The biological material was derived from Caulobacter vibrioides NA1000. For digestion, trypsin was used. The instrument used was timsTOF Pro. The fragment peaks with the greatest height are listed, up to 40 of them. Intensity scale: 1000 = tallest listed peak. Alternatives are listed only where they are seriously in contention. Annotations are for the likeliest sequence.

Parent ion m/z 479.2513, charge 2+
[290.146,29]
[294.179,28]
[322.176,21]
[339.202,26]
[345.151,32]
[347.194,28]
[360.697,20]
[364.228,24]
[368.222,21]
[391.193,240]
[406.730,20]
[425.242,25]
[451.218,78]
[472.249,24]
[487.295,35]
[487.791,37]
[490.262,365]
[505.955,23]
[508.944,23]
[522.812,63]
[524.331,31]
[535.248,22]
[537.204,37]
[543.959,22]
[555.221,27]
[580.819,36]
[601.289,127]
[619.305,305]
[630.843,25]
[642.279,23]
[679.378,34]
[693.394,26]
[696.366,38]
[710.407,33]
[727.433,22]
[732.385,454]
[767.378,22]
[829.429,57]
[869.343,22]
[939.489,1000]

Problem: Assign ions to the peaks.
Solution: y_2 +DR 290.146, y_3 +T 391.193, y_4 +V 490.262, y_5 +E 619.305, y_6 +L 732.385, b_3 +QPL 339.202, y_4-H2O 472.249, y_5-H2O 601.289, b_3-NH3 322.176, b_4-NH3 451.218

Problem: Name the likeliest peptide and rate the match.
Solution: QPLEVTDR - high